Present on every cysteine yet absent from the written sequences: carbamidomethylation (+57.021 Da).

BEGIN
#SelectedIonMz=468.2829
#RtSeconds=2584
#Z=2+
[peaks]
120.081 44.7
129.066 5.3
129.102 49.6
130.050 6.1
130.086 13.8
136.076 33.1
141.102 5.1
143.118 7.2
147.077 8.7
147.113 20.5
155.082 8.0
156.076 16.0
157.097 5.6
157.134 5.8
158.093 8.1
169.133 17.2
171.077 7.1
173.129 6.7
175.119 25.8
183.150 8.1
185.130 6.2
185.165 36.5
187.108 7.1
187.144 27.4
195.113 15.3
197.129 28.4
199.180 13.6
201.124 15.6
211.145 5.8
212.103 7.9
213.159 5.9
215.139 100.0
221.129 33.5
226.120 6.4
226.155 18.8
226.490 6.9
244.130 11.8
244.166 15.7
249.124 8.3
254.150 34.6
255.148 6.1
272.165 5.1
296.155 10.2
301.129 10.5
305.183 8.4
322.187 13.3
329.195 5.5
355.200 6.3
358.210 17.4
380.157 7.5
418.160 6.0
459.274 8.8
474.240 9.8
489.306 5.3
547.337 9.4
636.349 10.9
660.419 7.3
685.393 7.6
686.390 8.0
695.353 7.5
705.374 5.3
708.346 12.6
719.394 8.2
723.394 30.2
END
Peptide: VIYALTGAK
Confidence: 0.90
PTMs: none
Precursor error: +2.6 ppm
Intensity explained: 26%
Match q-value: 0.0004
Protein match: AMP-dependent synthetase/ligase domain-containing protein (SEUCBS140593_000450, A0ABP0APX6)
Precursor neutral mass: 934.551 Da
Order taken from the database: V1-I2, Y3-A4, L5-A8
Annotation: 147.113 (y1); 489.306 (y5); 723.394 (y7); 213.159 (b2); 129.102 (y1-18); 130.086 (y1-17); 201.124 (y2-17); 272.165 (y6-17^2); 358.210 (b3-18); 185.165 (a2); 459.274 (p-18^2); 136.076 (immonium Y)

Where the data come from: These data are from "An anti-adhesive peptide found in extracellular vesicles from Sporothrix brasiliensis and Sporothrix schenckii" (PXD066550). The specimen is from Sporothrix sp. Extracellular vesicles were isolated from two sporotrichosis agents, Sporothrix brasiliensis and Sporothrix schenckii, grown on solid medium, and their protein cargo was characterised by label-free proteomics to find shared and species-specific components. Three biological replicates per species were run, mostly in technical duplicate. Digested with trypsin. Instrument = Orbitrap Exploris 480; fragmentation = HCD.